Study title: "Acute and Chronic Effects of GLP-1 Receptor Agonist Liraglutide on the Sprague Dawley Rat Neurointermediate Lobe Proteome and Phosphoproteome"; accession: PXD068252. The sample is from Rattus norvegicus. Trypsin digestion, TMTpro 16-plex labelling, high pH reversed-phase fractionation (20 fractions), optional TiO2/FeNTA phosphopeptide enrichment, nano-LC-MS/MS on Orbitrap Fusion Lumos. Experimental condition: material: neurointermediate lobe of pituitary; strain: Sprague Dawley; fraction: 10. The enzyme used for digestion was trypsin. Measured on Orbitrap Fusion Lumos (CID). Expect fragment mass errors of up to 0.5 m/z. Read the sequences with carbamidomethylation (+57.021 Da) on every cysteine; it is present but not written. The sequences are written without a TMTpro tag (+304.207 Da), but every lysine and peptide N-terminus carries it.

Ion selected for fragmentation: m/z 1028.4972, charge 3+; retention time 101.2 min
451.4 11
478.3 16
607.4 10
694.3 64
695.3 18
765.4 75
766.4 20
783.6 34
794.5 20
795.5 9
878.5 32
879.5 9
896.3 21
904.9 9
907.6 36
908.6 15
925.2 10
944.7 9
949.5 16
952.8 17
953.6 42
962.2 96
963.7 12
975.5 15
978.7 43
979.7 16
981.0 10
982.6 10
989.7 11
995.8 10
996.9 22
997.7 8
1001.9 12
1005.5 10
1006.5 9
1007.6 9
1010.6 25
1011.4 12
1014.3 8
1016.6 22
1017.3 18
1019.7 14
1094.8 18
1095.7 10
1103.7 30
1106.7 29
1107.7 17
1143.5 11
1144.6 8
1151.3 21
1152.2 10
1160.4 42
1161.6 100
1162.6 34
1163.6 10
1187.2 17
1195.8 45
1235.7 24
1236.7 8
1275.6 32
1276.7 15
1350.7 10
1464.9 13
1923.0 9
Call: LQTFLAQEDNTDQNPDALASEDTSR (prob. 0.99)
Modifications: only the fixed ones | Formula: C122[13C]7H204N34[15N]2O51 | Monoisotopic mass: 3082.4652 Da | Explained intensity: 73% | Backbone bonds with an ion: 17 of 24 | Observed mass: 3082.470 Da | Residues whose order the peaks leave open: L1-F4, D12-Q13, D22-R25
Matched peaks: y4 = 478.3 | y5 +E = 607.4 | y6 +S = 694.3 | y7 +A = 765.4 | y8 +L = 878.5 | y9 +A = 949.5 | y11 +PD = 1161.6 | y12 +N = 1275.6 | y17++ = 925.2 | y18++ +E = 989.7 | b4 = 794.5 | b5 +L = 907.6 | b6 +A = 978.7 | b7 +Q = 1106.7 | b8 +E = 1235.7 | b9 +D = 1350.7 | b10 +N = 1464.9 | b11++ +T = 783.6 | b13++ +DQ = 904.9 | b14 +N = 1923.0 | b14++ = 962.2 | b15++ +P = 1010.6 | b17++ +DA = 1103.7 | b18++ +L = 1160.4 | b19++ +A = 1195.8 | y11-H2O = 1143.5 | b18-H2O++ = 1151.3 | y6 M+1 = 695.3 | y7 M+1 = 766.4 | b4 M+1 = 795.5 | y8 M+1 = 879.5 | b5 M+1 = 908.6 | b6 M+1 = 979.7 | b7 M+1 = 1107.7 | y11 M+1 = 1162.6 | b8 M+1 = 1236.7 | y12 M+1 = 1276.7